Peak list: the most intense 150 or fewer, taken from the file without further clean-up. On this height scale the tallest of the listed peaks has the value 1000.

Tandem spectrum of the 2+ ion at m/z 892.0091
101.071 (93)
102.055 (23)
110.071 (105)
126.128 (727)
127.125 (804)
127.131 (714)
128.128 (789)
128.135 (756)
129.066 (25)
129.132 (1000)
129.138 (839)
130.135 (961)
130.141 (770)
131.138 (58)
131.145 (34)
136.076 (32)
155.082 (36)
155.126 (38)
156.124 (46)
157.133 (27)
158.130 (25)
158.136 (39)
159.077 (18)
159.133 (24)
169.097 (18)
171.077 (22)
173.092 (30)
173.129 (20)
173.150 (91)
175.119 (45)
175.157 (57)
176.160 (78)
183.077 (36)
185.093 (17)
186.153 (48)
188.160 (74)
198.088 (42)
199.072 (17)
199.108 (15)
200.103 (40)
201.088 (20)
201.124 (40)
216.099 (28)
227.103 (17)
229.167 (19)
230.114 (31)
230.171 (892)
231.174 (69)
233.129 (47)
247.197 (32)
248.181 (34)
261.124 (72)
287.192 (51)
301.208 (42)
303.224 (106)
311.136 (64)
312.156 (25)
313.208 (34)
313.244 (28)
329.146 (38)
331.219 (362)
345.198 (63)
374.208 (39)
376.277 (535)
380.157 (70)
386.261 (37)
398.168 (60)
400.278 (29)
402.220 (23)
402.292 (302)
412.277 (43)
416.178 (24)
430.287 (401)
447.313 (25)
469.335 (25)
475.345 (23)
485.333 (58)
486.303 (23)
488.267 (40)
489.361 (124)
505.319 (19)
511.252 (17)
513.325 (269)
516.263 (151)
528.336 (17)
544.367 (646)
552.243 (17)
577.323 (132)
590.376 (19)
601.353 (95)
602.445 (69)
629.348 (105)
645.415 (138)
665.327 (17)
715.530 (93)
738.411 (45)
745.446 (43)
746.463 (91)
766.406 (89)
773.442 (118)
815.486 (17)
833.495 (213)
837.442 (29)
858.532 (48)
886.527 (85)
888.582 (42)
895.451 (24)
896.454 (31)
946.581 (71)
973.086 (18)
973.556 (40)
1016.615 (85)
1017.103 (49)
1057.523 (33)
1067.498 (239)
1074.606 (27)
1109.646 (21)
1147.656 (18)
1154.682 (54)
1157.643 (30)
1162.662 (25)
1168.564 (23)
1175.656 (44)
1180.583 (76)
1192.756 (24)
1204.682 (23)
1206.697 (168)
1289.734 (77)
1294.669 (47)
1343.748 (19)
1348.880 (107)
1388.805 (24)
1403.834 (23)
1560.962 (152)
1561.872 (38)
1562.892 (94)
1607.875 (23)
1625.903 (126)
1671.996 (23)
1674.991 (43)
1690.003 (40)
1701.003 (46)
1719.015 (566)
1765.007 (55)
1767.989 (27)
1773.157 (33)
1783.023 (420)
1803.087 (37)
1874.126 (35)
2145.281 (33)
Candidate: (+229.16)-TVM(+15.99)PYISTTPAK(+229.16), 99%
Modifications: a TMT 6/10/11-plex tag on the N-terminus, oxidation on M3 and a TMT 6/10/11-plex tag on K12
Calculated mass: 1782.0003 Da
Matched intensity: 70%
Backbone bonds with an ion: 11 of 11
Protein: Integrin beta-1 (ITGB1, P05556)
Residues: 191-202
Protein's organism: Homo sapiens
Order not fixed by the main ion series: none
Labelled peaks: 126.13 reporter ion; 127.13 reporter ion; 127.13 reporter ion; 128.13 reporter ion; 128.14 reporter ion; 129.13 reporter ion; 129.14 reporter ion; 130.14 reporter ion; 130.14 reporter ion; 131.14 reporter ion; 131.15 reporter ion; 136.08 Imm-Y; 230.17 cleaved tag; 231.17 cleaved tag isotope; 303.22 a1+; 331.22 b1+; 374.21 int(PYI); 376.28 y1+; 402.29 a2+; 412.28 b2-H2O+; 430.29 b2+; 447.31 y2+; 513.33 b3-CH4SO+; 544.37 y3+; 577.32 b3+; 645.42 y4+; 746.46 y5+; 773.44 b5-CH4SO+; 815.49 y6-H2O+; 833.50 y6+; 837.44 b5+; 886.53 b6-CH4SO+; 946.58 y7+; 973.56 b7-CH4SO+; 1074.61 b8-CH4SO+; 1109.65 y8+; 1175.66 b9-CH4SO+; 1206.70 y9+; 1289.73 y10-CH4SO+; 1343.75 b11-CH4SO+; 1388.81 y11-CH4SO+; 1783.02 precursor+

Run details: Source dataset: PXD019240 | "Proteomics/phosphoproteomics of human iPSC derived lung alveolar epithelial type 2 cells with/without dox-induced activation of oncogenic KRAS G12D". Organism: Homo sapiens. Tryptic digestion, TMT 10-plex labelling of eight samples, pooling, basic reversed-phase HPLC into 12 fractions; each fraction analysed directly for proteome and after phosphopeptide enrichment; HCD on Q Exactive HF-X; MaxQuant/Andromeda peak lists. Conditions of this sample: strain: iPSC line with NKX2-1 GFP and SFTPC tdTomato reporters; material: iPSC-derived alveolar epithelial type 2 cells; genotype: doxycycline-inducible KRAS G12D in AAVS1; extract: whole proteome; tmt mix: doxycycline vs vehicle. Protease for the digest: trypsin. Run on Q Exactive HF-X. Fragments with a clear isotope pattern were recalculated as singly charged ions.